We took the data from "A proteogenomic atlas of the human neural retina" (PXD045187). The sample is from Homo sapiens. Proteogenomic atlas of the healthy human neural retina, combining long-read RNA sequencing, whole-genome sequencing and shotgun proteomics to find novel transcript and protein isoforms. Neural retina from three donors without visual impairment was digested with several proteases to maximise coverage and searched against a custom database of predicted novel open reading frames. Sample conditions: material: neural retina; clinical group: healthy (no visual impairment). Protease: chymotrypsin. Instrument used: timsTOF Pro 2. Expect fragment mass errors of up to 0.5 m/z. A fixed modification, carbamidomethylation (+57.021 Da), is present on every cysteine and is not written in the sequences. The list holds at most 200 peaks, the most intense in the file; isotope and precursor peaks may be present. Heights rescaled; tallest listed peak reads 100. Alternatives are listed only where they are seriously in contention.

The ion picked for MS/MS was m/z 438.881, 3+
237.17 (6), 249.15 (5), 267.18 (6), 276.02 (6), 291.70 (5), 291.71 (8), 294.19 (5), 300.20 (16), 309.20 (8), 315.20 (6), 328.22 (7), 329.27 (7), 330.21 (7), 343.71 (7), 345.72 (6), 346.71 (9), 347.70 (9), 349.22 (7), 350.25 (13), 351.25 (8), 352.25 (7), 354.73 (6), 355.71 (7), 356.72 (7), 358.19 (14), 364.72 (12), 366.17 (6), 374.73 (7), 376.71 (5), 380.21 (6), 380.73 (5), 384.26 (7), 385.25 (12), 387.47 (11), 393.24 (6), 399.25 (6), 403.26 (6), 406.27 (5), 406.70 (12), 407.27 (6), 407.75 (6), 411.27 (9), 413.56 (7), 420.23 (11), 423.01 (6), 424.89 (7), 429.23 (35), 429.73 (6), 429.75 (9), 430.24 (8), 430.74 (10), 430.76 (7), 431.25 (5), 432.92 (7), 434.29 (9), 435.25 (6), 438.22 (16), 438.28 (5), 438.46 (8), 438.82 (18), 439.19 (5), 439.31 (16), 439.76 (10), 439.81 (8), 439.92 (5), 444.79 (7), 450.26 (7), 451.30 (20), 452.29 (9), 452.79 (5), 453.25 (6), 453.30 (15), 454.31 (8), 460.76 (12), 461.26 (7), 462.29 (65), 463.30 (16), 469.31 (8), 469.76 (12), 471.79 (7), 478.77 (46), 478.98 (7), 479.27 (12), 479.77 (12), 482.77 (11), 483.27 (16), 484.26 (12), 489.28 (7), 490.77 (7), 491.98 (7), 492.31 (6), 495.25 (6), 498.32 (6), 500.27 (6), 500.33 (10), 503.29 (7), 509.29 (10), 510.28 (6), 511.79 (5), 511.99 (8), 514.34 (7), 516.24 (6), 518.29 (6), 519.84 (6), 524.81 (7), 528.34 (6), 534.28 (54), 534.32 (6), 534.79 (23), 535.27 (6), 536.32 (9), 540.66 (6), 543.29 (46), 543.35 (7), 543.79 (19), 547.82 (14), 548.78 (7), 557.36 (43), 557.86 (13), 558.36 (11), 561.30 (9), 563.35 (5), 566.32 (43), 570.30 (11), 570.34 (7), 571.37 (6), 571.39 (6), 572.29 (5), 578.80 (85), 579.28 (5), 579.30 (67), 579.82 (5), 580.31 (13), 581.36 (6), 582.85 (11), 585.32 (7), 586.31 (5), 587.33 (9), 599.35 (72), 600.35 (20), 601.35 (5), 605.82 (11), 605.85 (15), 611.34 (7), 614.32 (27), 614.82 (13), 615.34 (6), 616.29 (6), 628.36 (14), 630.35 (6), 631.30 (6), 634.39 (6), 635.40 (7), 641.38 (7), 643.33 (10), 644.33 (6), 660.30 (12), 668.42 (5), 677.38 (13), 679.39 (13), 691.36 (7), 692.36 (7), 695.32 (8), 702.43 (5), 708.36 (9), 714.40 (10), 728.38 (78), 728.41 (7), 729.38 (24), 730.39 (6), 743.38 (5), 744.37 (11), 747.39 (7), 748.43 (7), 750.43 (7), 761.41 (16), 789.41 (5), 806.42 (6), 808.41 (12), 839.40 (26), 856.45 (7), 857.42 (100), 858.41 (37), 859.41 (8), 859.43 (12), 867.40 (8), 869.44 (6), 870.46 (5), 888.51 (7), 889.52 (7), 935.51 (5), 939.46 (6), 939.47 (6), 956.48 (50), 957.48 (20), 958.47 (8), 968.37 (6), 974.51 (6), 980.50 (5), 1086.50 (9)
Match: SAAEVEEHLRSS (confidence 99%)
Modifications: none | Explained intensity: 30% | Cleavages seen: 9 of 11 | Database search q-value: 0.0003 | Protein: Ketimine reductase mu-crystallin (CRYM, Q14894)
Identified fragments:
- y3, 349.22
- y6^2, 364.72
- y7^2, 429.23
- y4, 462.29
- y4 isotope, 463.30
- y8^2, 478.77
- y9^2, 543.29
- y10^2, 578.80
- b6, 587.33
- y5, 599.35
- y5 isotope, 600.35
- y11^2, 614.32
- y6, 728.38
- y7, 857.42
- y7 isotope, 858.41
- y8, 956.48
- y8 isotope, 957.48